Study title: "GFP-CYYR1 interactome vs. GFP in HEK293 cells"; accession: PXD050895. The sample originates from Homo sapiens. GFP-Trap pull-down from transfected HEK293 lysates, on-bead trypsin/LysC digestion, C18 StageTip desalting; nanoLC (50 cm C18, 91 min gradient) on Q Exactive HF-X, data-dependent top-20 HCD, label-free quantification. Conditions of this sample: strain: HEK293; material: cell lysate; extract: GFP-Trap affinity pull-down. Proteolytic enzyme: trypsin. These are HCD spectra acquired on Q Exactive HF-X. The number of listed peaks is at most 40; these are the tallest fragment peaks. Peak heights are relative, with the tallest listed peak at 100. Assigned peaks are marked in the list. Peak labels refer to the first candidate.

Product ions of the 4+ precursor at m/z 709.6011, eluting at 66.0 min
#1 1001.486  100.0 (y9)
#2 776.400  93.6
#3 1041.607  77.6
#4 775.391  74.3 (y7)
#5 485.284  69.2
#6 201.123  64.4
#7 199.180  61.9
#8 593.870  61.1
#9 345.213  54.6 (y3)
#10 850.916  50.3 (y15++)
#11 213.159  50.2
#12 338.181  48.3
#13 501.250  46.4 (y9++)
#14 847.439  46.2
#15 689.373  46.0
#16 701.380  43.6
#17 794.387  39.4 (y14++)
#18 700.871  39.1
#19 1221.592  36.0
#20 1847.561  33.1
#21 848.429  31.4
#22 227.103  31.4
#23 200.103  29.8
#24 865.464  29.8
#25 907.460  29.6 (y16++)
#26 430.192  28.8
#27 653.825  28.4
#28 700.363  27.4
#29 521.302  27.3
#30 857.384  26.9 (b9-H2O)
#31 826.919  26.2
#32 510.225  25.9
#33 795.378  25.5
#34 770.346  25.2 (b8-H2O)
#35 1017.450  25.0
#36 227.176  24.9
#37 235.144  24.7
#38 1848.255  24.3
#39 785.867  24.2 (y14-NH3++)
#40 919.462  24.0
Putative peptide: SAAQMEVASFLLSKENQPENSQTPTK
Confidence: uncertain